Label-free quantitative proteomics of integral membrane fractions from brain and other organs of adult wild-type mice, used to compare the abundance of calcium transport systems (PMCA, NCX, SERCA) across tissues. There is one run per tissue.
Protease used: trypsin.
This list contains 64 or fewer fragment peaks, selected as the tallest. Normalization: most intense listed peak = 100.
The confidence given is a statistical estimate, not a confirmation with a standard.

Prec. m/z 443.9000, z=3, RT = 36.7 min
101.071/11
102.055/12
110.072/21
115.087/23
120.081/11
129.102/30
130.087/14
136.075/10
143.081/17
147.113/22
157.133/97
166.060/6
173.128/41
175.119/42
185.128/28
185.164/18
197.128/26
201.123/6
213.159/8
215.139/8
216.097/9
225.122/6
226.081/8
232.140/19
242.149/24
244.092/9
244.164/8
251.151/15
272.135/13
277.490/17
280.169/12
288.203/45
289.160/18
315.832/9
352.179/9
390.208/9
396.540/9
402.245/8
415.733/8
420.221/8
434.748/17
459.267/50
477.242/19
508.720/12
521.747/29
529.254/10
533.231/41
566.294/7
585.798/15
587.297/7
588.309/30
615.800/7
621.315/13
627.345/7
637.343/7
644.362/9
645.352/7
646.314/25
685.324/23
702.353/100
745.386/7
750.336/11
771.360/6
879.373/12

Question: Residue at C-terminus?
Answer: Arginine [R].

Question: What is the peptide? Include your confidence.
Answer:
- AALEDRDRDLR	0.99

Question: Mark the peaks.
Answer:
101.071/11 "?"
102.055/12 "immonium E"
110.072/21 "?"
115.087/23 "a2"
120.081/11 "?"
129.102/30 "?"
130.087/14 "?"
136.075/10 "?"
143.081/17 "b2"
147.113/22 "?"
157.133/97 "?"
166.060/6 "?"
173.128/41 "?"
175.119/42 "y1"
185.128/28 "?"
185.164/18 "?"
197.128/26 "?"
201.123/6 "?"
213.159/8 "?"
215.139/8 "?"
216.097/9 "?"
225.122/6 "?"
226.081/8 "?"
232.140/19 "?"
242.149/24 "?"
244.092/9 "?"
244.164/8 "?"
251.151/15 "?"
272.135/13 "?"
277.490/17 "?"
280.169/12 "y4++"
288.203/45 "y2"
289.160/18 "?"
315.832/9 "?"
352.179/9 "?"
390.208/9 "?"
396.540/9 "y9+++"
402.245/8 "?"
415.733/8 "y6++"
420.221/8 "y10+++"
434.748/17 "?"
459.267/50 "?"
477.242/19 "?"
508.720/12 "?"
521.747/29 "b9++"
529.254/10 "y8-NH3++"
533.231/41 "?"
566.294/7 "?"
585.798/15 "y9-NH3++"
587.297/7 "?"
588.309/30 "?"
615.800/7 "?"
621.315/13 "y10-NH3++"
627.345/7 "?"
637.343/7 "?"
644.362/9 "?"
645.352/7 "?"
646.314/25 "?"
685.324/23 "?"
702.353/100 "?"
745.386/7 "?"
750.336/11 "?"
771.360/6 "b7"
879.373/12 "?"